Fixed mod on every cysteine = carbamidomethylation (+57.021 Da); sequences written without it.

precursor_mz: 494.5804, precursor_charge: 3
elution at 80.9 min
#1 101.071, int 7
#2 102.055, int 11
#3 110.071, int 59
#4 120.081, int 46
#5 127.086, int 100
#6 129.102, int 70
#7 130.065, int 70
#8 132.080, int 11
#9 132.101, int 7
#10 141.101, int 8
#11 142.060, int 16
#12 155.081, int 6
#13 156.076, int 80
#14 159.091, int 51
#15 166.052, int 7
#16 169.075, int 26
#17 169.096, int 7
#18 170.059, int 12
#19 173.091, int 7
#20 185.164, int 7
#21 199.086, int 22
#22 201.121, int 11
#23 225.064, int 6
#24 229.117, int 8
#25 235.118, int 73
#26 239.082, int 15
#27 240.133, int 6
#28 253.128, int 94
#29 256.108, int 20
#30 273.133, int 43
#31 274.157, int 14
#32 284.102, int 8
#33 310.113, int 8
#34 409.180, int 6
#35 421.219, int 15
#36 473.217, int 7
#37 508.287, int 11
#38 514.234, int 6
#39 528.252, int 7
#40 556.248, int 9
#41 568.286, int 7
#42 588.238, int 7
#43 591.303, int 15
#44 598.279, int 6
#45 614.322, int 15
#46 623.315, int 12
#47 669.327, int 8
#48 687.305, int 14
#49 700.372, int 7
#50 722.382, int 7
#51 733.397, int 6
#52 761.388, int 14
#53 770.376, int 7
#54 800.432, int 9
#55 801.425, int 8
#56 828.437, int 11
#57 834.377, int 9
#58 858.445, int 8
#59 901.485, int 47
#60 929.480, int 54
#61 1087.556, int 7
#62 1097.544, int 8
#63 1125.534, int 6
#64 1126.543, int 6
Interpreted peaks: imm. Q 101.071; imm. H 110.071; imm. F 120.081; y1 156.076; imm. W 159.091; y2-H2O 235.118; y2 253.128; a2 273.133; b2-NH3 284.102; y4 421.219; y5 568.286; y10++ 591.303
Interpretation: NWTQIRDFPAPH [85%] or another sequence or form [15%]
Calculated monoisotopic mass: 1480.7211 Da
Error: -1.2 ppm
Intensity explained: 39%
Specificity: one end was not made by the enzyme
Order not fixed by the main ion series: N1-W2, T3-D7, P9-A10

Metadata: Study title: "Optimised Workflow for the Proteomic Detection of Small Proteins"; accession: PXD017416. The sample derives from Bacillus subtilis subsp. subtilis str. 168. Conditions of this sample: strain: 168 trp+; material: cells (intracellular proteins); extract: Lys-C digest; method: Q Exactive, HCD. Fragmentation technique: HCD.